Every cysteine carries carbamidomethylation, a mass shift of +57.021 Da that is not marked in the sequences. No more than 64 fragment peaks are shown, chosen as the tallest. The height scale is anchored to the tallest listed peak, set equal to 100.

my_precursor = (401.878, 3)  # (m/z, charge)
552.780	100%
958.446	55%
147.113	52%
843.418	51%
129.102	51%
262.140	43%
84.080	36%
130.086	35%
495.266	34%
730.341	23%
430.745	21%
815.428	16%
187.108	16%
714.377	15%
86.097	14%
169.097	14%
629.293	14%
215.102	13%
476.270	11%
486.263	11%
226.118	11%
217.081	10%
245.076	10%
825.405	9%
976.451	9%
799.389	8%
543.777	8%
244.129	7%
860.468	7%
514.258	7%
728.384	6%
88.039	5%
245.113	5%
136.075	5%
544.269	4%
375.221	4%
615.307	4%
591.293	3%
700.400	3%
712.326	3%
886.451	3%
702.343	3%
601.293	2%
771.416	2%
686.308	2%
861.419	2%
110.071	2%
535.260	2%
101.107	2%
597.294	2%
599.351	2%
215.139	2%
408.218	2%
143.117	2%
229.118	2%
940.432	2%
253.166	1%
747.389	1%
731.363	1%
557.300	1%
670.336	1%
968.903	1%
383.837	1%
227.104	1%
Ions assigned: 147.11: y1 +K | 262.14: y2 +D | 375.22: y3 +L | 476.27: y4 +T | 591.29: y5 +D | 430.75: y7++ +LR | 495.27: y8++ +E | 552.78: y9++ +D | 215.10: b2 +VD | 129.10: y1-H2O | 130.09: y1-NH3 | 244.13: y2-H2O | 245.11: y2-NH3 | 486.26: y8-H2O++ | 543.78: y9-H2O++ | 544.27: y9-NH3++ | 187.11: a2 | 215.14: internal TL | 217.08: internal DT | 229.12: internal LD | 245.08: internal DE | 514.26: internal DELR | 84.08: immonium K-NH3 | 86.10: immonium L/I | 88.04: immonium D | 101.11: immonium K
Shortlist:
1) VDELRDTLDK - very strong, 99%
Modifications: none
Chemical formula: C50H86N14O20
Calculated mass: 1202.6143 Da
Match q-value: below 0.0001
Protein's organism: Sordaria macrospora

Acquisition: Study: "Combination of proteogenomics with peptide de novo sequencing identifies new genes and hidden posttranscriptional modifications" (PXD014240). Sample origin: Sordaria macrospora. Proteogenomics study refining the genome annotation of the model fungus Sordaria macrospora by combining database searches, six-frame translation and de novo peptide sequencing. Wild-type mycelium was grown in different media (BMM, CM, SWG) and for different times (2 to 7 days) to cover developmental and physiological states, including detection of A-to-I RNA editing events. Experimental condition: strain: R19027 (wild type); genotype: wild type; genome: PRJNA391581; material: mycelium; time: 7 days; medium: BMM liquid medium; method: trypsin digestion, pH 8. Digestion of the proteins employed trypsin.